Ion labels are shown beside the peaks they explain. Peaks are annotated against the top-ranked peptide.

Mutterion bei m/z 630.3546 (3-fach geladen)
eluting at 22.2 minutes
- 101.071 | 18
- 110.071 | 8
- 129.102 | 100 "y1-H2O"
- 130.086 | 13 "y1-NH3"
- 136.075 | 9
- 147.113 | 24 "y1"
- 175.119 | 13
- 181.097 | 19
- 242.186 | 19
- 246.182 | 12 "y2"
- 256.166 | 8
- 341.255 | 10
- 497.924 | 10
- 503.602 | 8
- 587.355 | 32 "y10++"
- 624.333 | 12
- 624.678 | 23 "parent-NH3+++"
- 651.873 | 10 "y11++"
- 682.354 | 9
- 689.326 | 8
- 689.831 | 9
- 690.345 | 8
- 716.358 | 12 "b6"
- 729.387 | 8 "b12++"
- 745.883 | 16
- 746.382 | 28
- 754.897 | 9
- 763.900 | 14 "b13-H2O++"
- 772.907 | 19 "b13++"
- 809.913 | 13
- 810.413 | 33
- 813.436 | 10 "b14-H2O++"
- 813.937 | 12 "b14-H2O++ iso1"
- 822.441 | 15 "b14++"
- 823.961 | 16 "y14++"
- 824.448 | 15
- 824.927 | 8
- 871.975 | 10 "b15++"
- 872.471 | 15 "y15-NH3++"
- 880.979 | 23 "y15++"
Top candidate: KNTKDEPRFELVSVVK
Reliability: confident
Mods: none; Chemical formula: C84H141N23O26; Calculated mass: 1888.0418 Da; Precursor mass error: +0.1 ppm; Bonds covered: 8 of 15; Protein's organism: Akkermansia muciniphila; Precursor neutral mass: 1888.042 Da

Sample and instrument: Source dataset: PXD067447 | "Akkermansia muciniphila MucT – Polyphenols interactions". The sample was sourced from Akkermansia muciniphila ATCC BAA-835. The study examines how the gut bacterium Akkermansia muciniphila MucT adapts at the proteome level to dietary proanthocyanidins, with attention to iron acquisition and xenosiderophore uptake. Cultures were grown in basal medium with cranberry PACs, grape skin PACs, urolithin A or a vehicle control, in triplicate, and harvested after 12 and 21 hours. Proteins were digested with trypsin. Instrument: Orbitrap Exploris 480, HCD.